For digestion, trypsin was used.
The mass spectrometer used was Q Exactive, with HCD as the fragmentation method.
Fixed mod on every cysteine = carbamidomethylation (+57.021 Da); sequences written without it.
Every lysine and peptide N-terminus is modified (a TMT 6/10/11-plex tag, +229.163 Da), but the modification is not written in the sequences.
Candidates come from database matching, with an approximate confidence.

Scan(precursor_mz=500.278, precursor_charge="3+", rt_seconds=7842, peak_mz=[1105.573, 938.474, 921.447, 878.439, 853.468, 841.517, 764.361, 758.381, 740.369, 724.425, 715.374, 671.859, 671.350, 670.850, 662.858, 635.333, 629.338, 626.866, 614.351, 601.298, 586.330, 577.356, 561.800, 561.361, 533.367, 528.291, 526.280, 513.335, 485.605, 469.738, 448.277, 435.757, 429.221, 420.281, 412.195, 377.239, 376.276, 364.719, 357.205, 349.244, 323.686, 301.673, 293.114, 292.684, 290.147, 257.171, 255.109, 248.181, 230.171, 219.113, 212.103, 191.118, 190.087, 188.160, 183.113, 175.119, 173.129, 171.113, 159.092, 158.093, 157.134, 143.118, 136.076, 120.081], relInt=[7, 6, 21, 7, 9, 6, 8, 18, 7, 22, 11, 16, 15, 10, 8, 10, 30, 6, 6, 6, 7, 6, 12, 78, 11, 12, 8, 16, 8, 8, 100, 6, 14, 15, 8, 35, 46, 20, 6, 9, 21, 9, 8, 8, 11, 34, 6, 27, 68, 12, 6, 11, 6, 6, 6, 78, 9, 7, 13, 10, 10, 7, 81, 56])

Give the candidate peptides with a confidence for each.
- FAIYETVRDR (99%)

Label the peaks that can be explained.
175.119 (y1), 290.147 (y2), 323.686 (y5++), 938.474 (y7), 469.738 (y7++), 526.280 (y8++), 561.800 (y9++), 377.239 (b1), 448.277 (b2), 561.361 (b3), 724.425 (b4), 853.468 (b5), 662.858 (b9++), 158.093 (y1-NH3), 429.221 (y3-NH3), 528.291 (y4-NH3), 629.338 (y5-NH3), 758.381 (y6-NH3), 921.447 (y7-NH3), 1105.573 (y9-NH3), 349.244 (a1), 420.281 (a2), 533.367 (a3), 293.114 (internal YE), 120.081 (F immonium), 136.076 (Y immonium), 230.171 (whole tag)

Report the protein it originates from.
Mitochondrial dicarboxylate carrier (SLC25A10, Q9UBX3), residues 79 to 88.